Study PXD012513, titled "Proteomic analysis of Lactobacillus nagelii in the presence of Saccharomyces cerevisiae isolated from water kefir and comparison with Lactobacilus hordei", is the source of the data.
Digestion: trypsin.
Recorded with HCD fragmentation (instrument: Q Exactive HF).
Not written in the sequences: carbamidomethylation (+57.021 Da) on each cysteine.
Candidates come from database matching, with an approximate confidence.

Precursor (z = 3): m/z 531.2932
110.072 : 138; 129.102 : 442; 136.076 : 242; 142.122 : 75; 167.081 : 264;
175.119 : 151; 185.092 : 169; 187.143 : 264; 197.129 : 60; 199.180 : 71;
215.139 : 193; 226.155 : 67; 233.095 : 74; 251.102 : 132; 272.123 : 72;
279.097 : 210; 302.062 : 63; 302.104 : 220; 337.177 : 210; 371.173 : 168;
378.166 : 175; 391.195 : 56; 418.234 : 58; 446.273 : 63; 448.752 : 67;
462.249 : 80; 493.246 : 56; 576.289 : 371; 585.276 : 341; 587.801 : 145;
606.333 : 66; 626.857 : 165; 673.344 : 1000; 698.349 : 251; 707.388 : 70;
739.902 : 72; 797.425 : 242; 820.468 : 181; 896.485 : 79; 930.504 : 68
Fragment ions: 175.119 = y1 +R | 462.249 = y4 +MVG | 576.289 = y5 +N | 673.344 = y6 +P | 337.177 = y6^2 | 739.902 = y13^2 | 215.139 = b2 +IT | 820.468 = b7 | 197.129 = b2-18 | 187.143 = a2 | 110.072 = imm H
Proposed peptides:
  ITLIHQNVPNMVGR: 99%
PTMs: none | Elemental formula: C69H118N22O19S | Monoisotopic mass: 1590.8664 Da | Precursor mass error: -5.4 ppm | Explained intensity: 39%